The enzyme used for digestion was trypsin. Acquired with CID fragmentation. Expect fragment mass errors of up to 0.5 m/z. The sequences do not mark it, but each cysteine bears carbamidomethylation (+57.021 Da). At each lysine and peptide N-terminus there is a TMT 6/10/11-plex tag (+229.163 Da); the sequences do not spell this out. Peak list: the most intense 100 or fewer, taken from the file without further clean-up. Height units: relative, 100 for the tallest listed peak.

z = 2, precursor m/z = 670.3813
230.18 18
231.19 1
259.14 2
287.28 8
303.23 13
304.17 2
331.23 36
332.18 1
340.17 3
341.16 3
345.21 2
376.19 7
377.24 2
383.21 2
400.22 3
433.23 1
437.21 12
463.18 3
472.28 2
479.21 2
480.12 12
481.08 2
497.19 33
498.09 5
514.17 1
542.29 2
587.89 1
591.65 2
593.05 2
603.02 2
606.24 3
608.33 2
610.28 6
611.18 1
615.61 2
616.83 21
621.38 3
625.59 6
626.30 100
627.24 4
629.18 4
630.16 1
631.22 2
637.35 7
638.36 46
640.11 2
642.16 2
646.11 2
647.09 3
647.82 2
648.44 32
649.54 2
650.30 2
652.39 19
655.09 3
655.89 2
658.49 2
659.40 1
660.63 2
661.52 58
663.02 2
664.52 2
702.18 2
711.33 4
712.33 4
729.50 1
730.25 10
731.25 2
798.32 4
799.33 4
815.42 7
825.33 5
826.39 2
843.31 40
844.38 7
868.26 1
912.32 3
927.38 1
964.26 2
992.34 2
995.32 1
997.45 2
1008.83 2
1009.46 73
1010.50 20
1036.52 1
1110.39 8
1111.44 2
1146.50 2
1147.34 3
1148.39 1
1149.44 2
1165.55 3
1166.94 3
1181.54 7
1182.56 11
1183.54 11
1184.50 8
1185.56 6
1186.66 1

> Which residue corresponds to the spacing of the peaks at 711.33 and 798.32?
Measured gap 86.99 versus residue mass 87.03: a match to serine (S).

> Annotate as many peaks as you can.
303.23 [y3 or a1] | 331.23 [b1] | 480.12 [y5-NH3] | 481.08 [y5-NH3 13C] | 497.19 [y5] | 498.09 [y5 13C] | 542.29 [b3] | 610.28 [y6] | 629.18 [b4] | 630.16 [b4 13C] | 661.52 [precursor-H2O 2+] | 711.33 [y7] | 712.33 [b5-H2O] | 730.25 [b5] | 731.25 [b5 13C] | 798.32 [y8] | 815.42 [a6] | 825.33 [b6-H2O] | 843.31 [b6] | 844.38 [b6 13C] | 992.34 [y10-NH3] | 1009.46 [y10] | 1010.50 [y10 13C] | 1165.55 [b10]

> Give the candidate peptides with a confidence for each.
TPNSTLPPAGR (prob. 99%)

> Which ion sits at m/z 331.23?
You are looking at b1 at m/z 331.23, which corresponds to the first residue (T), charge 1+.

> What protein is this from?
Phosphoprotein associated with glycosphingolipid-enriched microdomains 1 (PAG1, Q9NWQ8), residues 368 to 378.